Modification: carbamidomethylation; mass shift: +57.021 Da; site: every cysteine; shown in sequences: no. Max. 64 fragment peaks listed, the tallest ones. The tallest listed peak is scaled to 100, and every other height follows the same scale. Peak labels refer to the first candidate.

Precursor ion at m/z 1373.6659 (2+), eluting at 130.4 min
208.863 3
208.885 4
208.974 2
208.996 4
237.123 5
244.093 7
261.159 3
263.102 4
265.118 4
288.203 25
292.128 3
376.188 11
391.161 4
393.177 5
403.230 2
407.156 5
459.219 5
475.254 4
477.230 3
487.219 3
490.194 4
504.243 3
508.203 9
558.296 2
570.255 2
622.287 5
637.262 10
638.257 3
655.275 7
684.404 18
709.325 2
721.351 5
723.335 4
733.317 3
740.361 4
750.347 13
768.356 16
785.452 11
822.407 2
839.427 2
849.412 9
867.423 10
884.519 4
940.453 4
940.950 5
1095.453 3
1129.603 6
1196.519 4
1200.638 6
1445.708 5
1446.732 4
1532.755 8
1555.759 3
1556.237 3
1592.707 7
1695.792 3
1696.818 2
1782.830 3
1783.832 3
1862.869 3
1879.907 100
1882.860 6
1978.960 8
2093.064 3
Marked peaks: y2 = 288.203, y3 = 403.230, y6 = 684.404, y7 = 785.452, y8 = 884.519, y11 = 1129.603, y12 = 1200.638, y16 = 1532.755, y19 = 1879.907, y19++ = 940.453, y20 = 1978.960, b2 = 265.118, b3 = 393.177, b4 = 508.203, b5 = 655.275, b6 = 768.356, b7 = 867.423, y19-NH3 = 1862.869, b4-H2O = 490.194, b5-H2O = 637.262, b6-H2O = 750.347, b7-H2O = 849.412, a2 = 237.123, a6 = 740.361, a7 = 839.427, int(QD) = 244.093, int(FL) = 261.159, int(DF) = 263.102, int(YQ) = 292.128, int(DFL) = 376.188, int(QDF) = 391.161, int(YQD) = 407.156, int(DFLV) = 475.254, int(QDFL) = 504.243, y19++ iso1 = 940.950
What it could be: {"TYQDFLVPSYSGGMAGGMVTPIADIR": "99%"}
Mods: none
Formula: C122H188N30O38S2
Calculated mass: 2745.3142 Da
Precursor error: +1.1 ppm
Share of listed intensity explained: 78%
Bond coverage: 14 of 25
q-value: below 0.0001
Taxon: Nematostella vectensis

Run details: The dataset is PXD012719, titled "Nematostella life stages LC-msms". The sample was taken from Nematostella vectensis. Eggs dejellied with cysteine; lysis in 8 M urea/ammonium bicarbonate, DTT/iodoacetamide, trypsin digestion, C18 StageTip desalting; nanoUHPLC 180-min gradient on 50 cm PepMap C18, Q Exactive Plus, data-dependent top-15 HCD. The proteins had been digested by trypsin. Dissociation method: HCD.